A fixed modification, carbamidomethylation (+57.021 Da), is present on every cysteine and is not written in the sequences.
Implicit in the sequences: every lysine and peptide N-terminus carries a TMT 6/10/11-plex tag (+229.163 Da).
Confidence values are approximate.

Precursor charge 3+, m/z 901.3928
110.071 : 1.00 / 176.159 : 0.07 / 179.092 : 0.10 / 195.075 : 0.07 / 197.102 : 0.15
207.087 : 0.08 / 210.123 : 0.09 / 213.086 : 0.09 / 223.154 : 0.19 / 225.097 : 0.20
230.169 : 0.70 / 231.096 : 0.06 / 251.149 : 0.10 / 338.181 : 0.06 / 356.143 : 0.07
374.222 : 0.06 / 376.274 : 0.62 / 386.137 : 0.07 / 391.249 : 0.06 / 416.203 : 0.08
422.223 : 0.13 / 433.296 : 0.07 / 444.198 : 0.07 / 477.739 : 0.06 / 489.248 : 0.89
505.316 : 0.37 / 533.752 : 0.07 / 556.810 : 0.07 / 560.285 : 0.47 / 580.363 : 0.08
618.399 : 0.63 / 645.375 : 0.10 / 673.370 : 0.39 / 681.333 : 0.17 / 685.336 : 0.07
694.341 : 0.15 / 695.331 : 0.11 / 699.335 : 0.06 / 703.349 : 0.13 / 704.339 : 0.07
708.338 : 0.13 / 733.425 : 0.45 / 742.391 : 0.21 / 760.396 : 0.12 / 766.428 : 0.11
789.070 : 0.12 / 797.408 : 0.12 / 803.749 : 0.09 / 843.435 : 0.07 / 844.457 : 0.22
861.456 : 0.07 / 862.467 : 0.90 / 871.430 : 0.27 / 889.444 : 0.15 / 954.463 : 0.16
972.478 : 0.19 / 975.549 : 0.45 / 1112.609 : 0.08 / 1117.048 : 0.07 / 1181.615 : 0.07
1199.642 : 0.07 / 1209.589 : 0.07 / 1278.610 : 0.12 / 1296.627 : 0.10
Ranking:
1. GSDALSET[+79.9663]S[+79.9663]S[+79.9663]VSHIEDLEK (prob. 75%)
2. GSDALSETS[+79.9663]S[+79.9663]VS[+79.9663]HIEDLEK (prob. 5%)
3. GSDALSET[+79.9663]SS[+79.9663]VS[+79.9663]HIEDLEK (prob. 5%)
4. GSDALSET[+79.9663]S[+79.9663]SVS[+79.9663]HIEDLEK (prob. 5%)
Same sequence; the site is what is uncertain.
Source protein: Pyridoxal-dependent decarboxylase domain-containing protein 1 (PDXDC1, Q6P996); Organism: Homo sapiens; Precursor neutral mass: 2701.157 Da
Interpreted peaks, taking the likeliest candidate:
376.274	y1
505.316	y2
618.399	y3
733.425	y4
862.467	y5
975.549	y6
1112.609	y7
556.810	y7++
1199.642	y8
374.222	b2
489.248	b3
560.285	b4
673.370	b5
760.396	b6
889.444	b7
844.457	y5-H2O
742.391	b6-H2O
871.430	b7-H2O
972.478	b8-H3PO4
645.375	a5
197.102	internal-SH-CO
207.087	internal-SH-H2O
223.154	internal-HI-CO
225.097	internal-SH
251.149	internal-HI
338.181	internal-SHI
110.071	imm. H
230.169	whole tag

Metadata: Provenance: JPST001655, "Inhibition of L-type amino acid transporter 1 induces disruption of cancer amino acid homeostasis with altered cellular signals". The sample is from Homo sapiens. Experimental condition: material: biliary tract cancer cells; strain: KKU-100; time: 30 min; extract: Fe(III)-IMAC phosphopeptide enrichment. The enzyme used for digestion was trypsin. The data come from Q Exactive.